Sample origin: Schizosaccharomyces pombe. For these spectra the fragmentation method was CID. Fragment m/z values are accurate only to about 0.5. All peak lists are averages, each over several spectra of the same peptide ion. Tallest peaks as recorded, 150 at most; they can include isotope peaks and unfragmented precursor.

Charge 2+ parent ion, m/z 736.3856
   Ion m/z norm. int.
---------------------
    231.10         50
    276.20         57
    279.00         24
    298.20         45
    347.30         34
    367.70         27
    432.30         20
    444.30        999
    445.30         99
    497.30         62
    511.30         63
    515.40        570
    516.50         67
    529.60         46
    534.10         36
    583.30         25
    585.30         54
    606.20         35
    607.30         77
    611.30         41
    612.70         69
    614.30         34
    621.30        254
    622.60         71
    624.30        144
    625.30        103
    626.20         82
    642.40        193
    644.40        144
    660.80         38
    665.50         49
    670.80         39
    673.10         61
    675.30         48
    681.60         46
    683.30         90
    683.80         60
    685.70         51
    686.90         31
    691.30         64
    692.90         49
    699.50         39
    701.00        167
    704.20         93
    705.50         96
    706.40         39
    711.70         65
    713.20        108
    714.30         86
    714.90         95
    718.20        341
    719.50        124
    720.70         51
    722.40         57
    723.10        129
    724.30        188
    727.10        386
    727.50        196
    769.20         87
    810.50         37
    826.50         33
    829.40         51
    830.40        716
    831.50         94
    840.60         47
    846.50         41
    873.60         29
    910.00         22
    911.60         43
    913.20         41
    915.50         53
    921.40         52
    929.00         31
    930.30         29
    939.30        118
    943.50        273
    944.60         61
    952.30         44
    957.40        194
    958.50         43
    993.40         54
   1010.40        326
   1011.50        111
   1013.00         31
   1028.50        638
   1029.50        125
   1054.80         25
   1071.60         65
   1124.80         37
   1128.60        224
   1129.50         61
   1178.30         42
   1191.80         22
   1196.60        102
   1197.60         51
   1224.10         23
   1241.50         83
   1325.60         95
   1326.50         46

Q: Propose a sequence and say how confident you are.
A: TEIGQIVSEAPAEK (near certain, 99%)

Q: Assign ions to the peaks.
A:
- y(2), 276.20
- y(3), 347.30
- y(4), 444.30
- y(5), 515.40
- y(6), 644.40
- y(8), 830.40
- y(9), 943.50
- y(10), 1071.60
- y(11), 1128.60
- y(12) 2+, 621.30
- b(2), 231.10
- b(6), 642.40
- b(9), 957.40
- b(10), 1028.50
- b(12), 1196.60
- b(13), 1325.60
- y(5)-H2O, 497.30
- b(5)-H2O, 511.30
- b(6)-H2O, 624.30
- b(7)-NH3, 724.30
- b(8)-H2O, 810.50
- a(6), 614.30
- precursor-H2O 2+, 727.10
- y(4) 13C, 445.30
- y(5) 13C, 516.50
- y(8) 13C, 831.50
- y(9) 13C, 944.60
- b(9) 13C, 958.50
- b(10) 13C, 1029.50
- y(11) 13C, 1129.50
- b(12) 13C, 1197.60
- b(13) 13C, 1326.50

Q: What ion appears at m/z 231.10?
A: m/z 231.10, ion b(2), the first 2 residues (TE), charge 1+.

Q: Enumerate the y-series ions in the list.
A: y2, y3, y4, y5, y6, y8, y9, y10, y11 and y12.